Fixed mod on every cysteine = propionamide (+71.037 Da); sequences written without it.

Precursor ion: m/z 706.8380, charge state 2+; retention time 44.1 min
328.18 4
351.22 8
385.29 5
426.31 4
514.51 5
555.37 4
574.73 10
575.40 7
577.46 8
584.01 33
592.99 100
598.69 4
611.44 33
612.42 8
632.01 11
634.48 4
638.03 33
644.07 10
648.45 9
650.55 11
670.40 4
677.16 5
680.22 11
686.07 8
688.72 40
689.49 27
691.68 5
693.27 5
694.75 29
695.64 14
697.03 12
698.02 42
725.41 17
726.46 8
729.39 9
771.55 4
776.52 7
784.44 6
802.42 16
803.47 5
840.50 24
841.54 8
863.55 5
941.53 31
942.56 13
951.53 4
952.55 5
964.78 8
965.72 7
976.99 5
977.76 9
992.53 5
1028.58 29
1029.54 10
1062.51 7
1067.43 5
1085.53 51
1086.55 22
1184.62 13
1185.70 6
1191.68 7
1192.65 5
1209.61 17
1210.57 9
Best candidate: IDVGSTDNPYFGK (confident)
PTMs: none | Molecular formula: C63H93N15O22 | Calculated mass: 1411.6620 Da | Precursor error: -0.4 ppm
Annotation: 328.18 = b(3); 351.22 = y(3); 385.29 = b(4); 555.37 = b(6)-H2O; 584.01 = y(11)-H2O++; 592.99 = y(11)++; 611.44 = y(5); 612.42 = y(5) M+1; 650.55 = y(12)++; 670.40 = b(7)-H2O; 698.02 = parent-H2O++; 725.41 = y(6); 726.46 = y(6) M+1; 784.44 = b(8)-H2O; 802.42 = b(8); 803.47 = b(8) M+1; 840.50 = y(7); 841.54 = y(7) M+1; 941.53 = y(8); 942.56 = y(8) M+1; 1028.58 = y(9); 1029.54 = y(9) M+1; 1062.51 = b(10); 1085.53 = y(10); 1086.55 = y(10) M+1; 1184.62 = y(11); 1185.70 = y(11) M+1; 1191.68 = b(11)-H2O; 1209.61 = b(11); 1210.57 = b(11) M+1

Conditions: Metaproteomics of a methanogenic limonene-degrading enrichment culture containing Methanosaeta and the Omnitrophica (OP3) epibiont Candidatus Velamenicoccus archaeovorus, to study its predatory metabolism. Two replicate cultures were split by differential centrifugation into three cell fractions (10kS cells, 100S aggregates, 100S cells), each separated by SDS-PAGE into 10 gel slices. Experimental condition: run type: fraction series; organism: Methanosaeta and Candidatus Velamenicoccus archaeovorus (enrichment culture); material: cells; medium: methanogenic medium with limonene as carbon source; fraction: gel slice 10. Protease for the digest: trypsin. Fragmentation was carried out by CID, with LTQ Orbitrap Velos as the instrument. The fragment scans are low resolution (about ±0.5 m/z).